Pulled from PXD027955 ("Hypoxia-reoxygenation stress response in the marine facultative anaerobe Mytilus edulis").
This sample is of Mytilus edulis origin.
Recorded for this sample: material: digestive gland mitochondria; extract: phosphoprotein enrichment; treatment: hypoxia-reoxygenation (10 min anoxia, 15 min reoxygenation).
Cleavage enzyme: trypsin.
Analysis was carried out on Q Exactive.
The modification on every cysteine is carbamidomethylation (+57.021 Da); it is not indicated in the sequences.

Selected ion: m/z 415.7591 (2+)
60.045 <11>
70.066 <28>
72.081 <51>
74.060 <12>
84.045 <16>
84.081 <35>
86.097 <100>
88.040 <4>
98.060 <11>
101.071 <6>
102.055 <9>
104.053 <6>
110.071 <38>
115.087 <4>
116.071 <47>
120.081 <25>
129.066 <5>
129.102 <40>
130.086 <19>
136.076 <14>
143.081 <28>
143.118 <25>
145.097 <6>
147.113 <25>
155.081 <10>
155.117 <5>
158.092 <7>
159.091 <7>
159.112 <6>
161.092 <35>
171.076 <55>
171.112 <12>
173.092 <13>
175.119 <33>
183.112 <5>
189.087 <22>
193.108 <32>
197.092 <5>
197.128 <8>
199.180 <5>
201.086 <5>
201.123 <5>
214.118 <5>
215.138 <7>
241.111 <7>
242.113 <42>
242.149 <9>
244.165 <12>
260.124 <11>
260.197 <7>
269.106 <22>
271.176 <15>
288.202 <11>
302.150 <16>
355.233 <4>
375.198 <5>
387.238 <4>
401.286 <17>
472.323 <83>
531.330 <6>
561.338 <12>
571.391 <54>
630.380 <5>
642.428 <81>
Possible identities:
1. STAVAIIR 99%
PTMs: none | Theoretical neutral mass: 829.5022 Da | Precursor error: +1.8 ppm | Matched intensity: 57% | Backbone bonds with an ion: 6 of 7 | From protein: Uncharacterized protein (MEDL_18128, A0A8S3RA81) | Organism: Mytilus edulis
Peaks accounted for:
* 175.119 = y1
* 288.202 = y2
* 401.286 = y3
* 472.323 = y4
* 571.391 = y5
* 642.428 = y6
* 189.087 = b2
* 260.124 = b3
* 158.092 = y1-NH3
* 271.176 = y2-NH3
* 171.076 = b2-H2O
* 242.113 = b3-H2O
* 60.045 = a1
* 161.092 = a2
* 143.118 = internal AV-CO
* 145.097 = internal TA-CO
* 155.081 = internal TA-H2O
* 171.112 = internal AV
* 173.092 = internal TA
* 242.149 = internal AVA
* 355.233 = internal AVAI
* 72.081 = imm. V
* 74.060 = imm. T
* 86.097 = imm. L/I